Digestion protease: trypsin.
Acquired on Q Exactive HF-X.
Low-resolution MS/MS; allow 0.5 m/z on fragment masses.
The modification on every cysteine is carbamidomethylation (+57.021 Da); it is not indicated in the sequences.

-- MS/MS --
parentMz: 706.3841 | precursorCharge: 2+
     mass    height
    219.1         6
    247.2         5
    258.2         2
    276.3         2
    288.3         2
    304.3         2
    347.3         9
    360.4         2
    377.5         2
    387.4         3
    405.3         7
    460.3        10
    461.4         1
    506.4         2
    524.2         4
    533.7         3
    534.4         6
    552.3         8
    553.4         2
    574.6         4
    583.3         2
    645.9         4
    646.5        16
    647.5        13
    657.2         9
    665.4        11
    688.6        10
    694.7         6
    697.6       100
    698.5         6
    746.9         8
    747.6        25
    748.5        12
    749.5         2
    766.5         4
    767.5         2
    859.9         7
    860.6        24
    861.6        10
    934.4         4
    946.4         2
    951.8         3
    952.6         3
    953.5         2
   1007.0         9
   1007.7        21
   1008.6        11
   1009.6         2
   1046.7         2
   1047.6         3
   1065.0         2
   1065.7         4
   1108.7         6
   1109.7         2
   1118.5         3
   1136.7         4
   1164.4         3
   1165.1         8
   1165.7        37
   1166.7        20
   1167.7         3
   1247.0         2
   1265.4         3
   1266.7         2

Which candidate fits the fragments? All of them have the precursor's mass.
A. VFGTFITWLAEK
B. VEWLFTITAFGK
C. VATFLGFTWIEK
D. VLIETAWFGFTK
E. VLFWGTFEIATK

(A)
b and y ions matched to peaks: 21 for A, 2 for B, 4 for C, 3 for D and 5 for E.

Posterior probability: 99%
Identified fragments: 247.2 [b2], 258.2 [y2-H2O], 347.3 [y3], 387.4 [b4-H2O], 405.3 [b4], 460.3 [y4], 461.4 [y4 13C], 534.4 [b5-H2O], 552.3 [b5], 553.4 [b5 13C], 646.5 [y5], 657.2 [y11++], 665.4 [b6], 697.6 [parent-H2O++], 747.6 [y6], 766.5 [b7], 767.5 [b7 13C], 860.6 [y7], 861.6 [y7 13C], 952.6 [b8], 953.5 [b8 13C], 1007.7 [y8], 1008.6 [y8 13C], 1047.6 [b9-H2O], 1065.7 [b9], 1136.7 [b10], 1165.7 [y10], 1166.7 [y10 13C]